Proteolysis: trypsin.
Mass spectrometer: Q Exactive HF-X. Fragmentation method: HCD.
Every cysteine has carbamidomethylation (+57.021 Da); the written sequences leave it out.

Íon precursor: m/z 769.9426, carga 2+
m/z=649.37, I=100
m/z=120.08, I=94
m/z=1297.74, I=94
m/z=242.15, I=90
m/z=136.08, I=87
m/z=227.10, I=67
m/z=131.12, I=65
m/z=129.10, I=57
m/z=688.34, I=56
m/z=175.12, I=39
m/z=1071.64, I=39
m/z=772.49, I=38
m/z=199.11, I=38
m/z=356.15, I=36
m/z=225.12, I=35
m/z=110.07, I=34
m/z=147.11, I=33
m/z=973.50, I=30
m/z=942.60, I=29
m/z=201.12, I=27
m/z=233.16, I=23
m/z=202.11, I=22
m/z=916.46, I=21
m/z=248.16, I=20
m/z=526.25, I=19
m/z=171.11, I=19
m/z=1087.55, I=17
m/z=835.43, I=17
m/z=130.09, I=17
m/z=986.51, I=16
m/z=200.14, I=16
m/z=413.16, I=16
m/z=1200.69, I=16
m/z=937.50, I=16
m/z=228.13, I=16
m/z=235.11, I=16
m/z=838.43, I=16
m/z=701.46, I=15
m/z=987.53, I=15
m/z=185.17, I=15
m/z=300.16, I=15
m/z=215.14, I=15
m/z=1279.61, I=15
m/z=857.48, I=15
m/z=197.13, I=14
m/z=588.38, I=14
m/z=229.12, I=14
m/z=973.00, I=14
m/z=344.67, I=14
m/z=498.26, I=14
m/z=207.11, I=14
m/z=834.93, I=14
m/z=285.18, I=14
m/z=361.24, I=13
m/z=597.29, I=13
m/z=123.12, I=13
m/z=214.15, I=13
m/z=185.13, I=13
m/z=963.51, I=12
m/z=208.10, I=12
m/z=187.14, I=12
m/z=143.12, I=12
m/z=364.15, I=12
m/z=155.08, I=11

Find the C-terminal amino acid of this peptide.
Lysine (K).

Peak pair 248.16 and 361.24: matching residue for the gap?
The gap equals 113.08 and corresponds to leucine or isoleucine (L/I), which has a residue mass of 113.08.

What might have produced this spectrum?
* LQPEEGIALQVLTK 0.99

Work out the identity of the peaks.
129.10 is y1-H2O, 130.09 is y1-NH3, 147.11 is y1, 214.15 is a2, 225.12 is b2-NH3, 242.15 is b2, 248.16 is y2, 300.16 is int(EGI), 356.15 is int(PEE), 361.24 is y3, 526.25 is int(PEEGI), 588.38 is y5, 597.29 is b5, 649.37 is y12 2+, 701.46 is y6, 772.49 is y7, 838.43 is b8, 942.60 is y9, 1071.64 is y10, 1200.69 is y11, 1297.74 is y12

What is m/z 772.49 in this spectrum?
It is y7 at m/z 772.49: the last 7 residues (ALQVLTK), charge 1+.

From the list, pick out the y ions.
y1, y2, y3, y5, y6, y7, y9, y10, y11 and y12.